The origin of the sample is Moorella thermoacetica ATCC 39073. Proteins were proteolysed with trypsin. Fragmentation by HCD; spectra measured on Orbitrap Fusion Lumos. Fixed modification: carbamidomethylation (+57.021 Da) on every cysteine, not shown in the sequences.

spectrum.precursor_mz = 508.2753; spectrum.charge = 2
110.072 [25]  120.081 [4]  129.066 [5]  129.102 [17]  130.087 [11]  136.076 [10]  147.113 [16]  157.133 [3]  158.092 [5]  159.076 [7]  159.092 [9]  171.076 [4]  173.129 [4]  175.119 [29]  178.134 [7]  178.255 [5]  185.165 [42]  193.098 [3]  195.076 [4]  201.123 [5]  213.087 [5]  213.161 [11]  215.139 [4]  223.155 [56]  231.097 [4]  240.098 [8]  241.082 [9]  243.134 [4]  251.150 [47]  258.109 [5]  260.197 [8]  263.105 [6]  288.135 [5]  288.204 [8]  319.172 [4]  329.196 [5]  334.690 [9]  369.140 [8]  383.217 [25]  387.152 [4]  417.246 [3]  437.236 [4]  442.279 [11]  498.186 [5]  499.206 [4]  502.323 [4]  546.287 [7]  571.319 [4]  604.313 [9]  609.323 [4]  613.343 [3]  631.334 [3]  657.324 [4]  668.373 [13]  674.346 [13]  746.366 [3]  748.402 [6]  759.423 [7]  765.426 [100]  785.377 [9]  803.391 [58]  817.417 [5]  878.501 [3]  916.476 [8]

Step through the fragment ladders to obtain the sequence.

The precursor appears at m/z 508.2753 with charge 2+; its neutral mass is 1014.536 Da.

Start at 19.018 (water plus a proton) and follow the y series from the C-terminus:
y1 175.119: +156.101 = R
y2 288.204: +113.085 = L/I
y3 417.246: +129.042 = E
y4 546.287: +129.041 = E
y5 674.346: +128.059 = Q
y6 803.391: +129.045 = E
y7 916.476: +113.085 = L/I
From the last y ion to the whole peptide (MH+): 99.07 = V

We match the spectrum to VIEQEEIR, calculated mass 1014.535 Da. Caveat: nothing in these steps tells L from I.

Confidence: 0.99
What each peak is:
- y1, 175.119
- y2, 288.204
- y3, 417.246
- y4, 546.287
- y5, 674.346
- y6, 803.391
- y7, 916.476
- b2, 213.161
- y1-NH3, 158.092
- y5-NH3, 657.324
- y6-H2O, 785.377
- a2, 185.165
- EQE-H2O internal, 369.140
- EQE internal, 387.152
Probably co-isolated: HLPPELPGR (2+), giving b2 251.150, y3 329.196, y4 442.279, y5 571.319, y6 668.373, y7 765.426